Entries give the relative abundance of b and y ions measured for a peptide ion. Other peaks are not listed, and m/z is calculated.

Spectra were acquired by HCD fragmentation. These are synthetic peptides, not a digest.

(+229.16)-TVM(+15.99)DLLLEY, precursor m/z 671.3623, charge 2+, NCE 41
  182.081/150 (y1)
  331.218/70 (b1)
  430.286/170 (b2)
  577.322/60 (b3)
  692.349/1000 (b4)
  805.433/460 (b5)
  918.517/170 (b6)

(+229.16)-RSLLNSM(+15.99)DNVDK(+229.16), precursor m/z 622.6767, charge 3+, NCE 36
  193.639/20 (b1^2)
  237.155/50 (b2^2)
  293.697/40 (b3^2)
  295.689/10 (y3^2)
  350.239/60 (b4^2)
  376.276/790 (y1)
  386.271/40 (b1)
  407.261/190 (b5^2)
  450.777/210 (b6^2)
  473.303/50 (b2)
  491.303/1000 (y2)
  524.295/60 (b7^2)
  581.808/210 (b8^2)
  586.387/20 (b3)
  590.371/320 (y3)
  638.829/120 (b9^2)
  699.471/50 (b4)
  704.414/320 (y4)
  745.877/30 (b11^2)
  813.514/70 (b5)
  819.441/170 (y5)
  900.546/30 (b6)

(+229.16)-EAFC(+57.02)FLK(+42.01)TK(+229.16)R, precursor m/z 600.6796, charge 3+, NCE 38
  175.119/970 (y1)
  266.692/120 (y2^2)
  317.216/110 (y3^2)
  359.213/740 (b1)
  402.269/180 (y4^2)
  430.250/570 (b2)
  458.811/110 (y5^2)
  532.345/160 (y6^2)
  577.318/840 (b3)
  612.360/250 (y7^2)
  633.424/190 (y3)
  685.894/330 (y8^2)
  721.413/1000 (y9^2)
  737.349/820 (b4)
  803.530/180 (y4)
  813.460/560 (b9^2)
  884.417/560 (b5)
  916.614/110 (y5)
  997.501/210 (b6)
  1063.682/100 (y6)
  1167.607/70 (b7)
  1223.713/70 (y7)

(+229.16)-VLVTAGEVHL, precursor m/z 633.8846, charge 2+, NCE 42
  269.161/1000 (y2)
  329.239/550 (b1)
  368.229/60 (y3)
  442.323/570 (b2)
  541.391/430 (b3)
  554.293/10 (y5)
  642.439/260 (b4)
  713.476/140 (b5)
  770.497/330 (b6)
  899.540/470 (b7)
  998.608/60 (b8)

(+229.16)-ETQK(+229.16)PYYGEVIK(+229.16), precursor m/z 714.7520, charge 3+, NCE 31
  359.213/235 (b1)
  376.276/559 (y1)
  460.260/88 (b2)
  473.292/1000 (b4^2)
  489.360/441 (y2)
  521.818/59 (b5^2)
  588.319/118 (b3)
  588.428/323 (y3)
  599.339/29 (y8^2)
  603.350/588 (b6^2)
  684.882/647 (b7^2)
  713.393/235 (b8^2)
  717.471/177 (y4)
  774.492/676 (y5)
  777.914/618 (b9^2)
  827.448/529 (b10^2)
  841.998/118 (y10^2)
  883.990/323 (b11^2)
  892.522/382 (y11^2)
  937.556/353 (y6)
  945.577/177 (b4)
  1100.619/59 (y7)
  1197.672/676 (y8)
  1554.820/59 (b9)

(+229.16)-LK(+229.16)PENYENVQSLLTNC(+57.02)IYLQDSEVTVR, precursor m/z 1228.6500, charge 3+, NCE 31
  175.119/130 (y1)
  274.187/50 (y2)
  343.254/70 (b1)
  350.760/80 (b2^2)
  375.235/230 (y3)
  463.807/70 (b4^2)
  474.303/120 (y4)
  520.829/60 (b5^2)
  602.361/60 (b6^2)
  603.346/60 (y5)
  666.882/240 (b7^2)
  690.378/350 (y6)
  700.512/270 (b2)
  723.903/790 (b8^2)
  773.438/810 (b9^2)
  805.405/300 (y7)
  837.467/960 (b10^2)
  880.983/1000 (b11^2)
  926.608/50 (b4)
  933.464/470 (y8)
  937.525/610 (b12^2)
  994.067/630 (b13^2)
  1040.651/60 (b5)
  1044.591/260 (b14^2)
  1046.548/490 (y9)
  1101.612/140 (b15^2)
  1181.627/190 (b16^2)
  1203.714/60 (b6)
  1209.611/800 (y10)
  1238.170/140 (b17^2)
  1319.701/110 (b18^2)
  1322.695/300 (y11)
  1332.756/130 (b7)
  1376.243/50 (b19^2)
  1440.272/20 (b20^2)
  1446.799/110 (b8)
  1482.726/210 (y12)
  1497.786/20 (b21^2)
  1545.868/140 (b9)
  1596.769/250 (y13)
  1673.926/90 (b10)
  1697.816/340 (y14)
  1760.958/40 (b11)
  1810.900/160 (y15)
  1874.042/40 (b12)
  1923.984/30 (y16)
  1987.126/30 (b13)

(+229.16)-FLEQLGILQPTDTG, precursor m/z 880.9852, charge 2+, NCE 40
  177.087/100 (y2)
  292.114/30 (y3)
  377.239/270 (b1)
  393.162/20 (y4)
  490.214/200 (y5)
  490.323/240 (b2)
  619.365/430 (b3)
  747.424/670 (b4)
  860.508/290 (b5)
  917.529/1000 (b6)
  1030.613/260 (b7)
  1143.698/80 (b8)

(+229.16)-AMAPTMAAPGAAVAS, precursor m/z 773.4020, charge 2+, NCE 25
  177.087/10 (y2)
  276.155/10 (y3)
  347.193/10 (y4)
  503.285/50 (b3)
  572.304/260 (y7)
  643.341/30 (y8)
  701.385/20 (b5)
  832.426/40 (b6)
  903.463/140 (b7)
  974.500/1000 (b8)
  1128.574/10 (b10)
  1199.611/20 (b11)
  1270.649/40 (b12)

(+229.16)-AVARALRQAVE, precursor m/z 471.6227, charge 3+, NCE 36
  148.060/1000 (y1)
  247.129/311 (y2)
  301.207/200 (b1)
  314.211/578 (b4^2)
  349.729/67 (b5^2)
  400.276/378 (b2)
  406.271/156 (b6^2)
  471.313/244 (b3)
  484.322/622 (b7^2)
  507.296/44 (y9^2)
  548.351/44 (b8^2)
  556.830/89 (y10^2)
  583.870/89 (b9^2)
  602.326/67 (y5)
  715.410/89 (y6)
  786.447/222 (y7)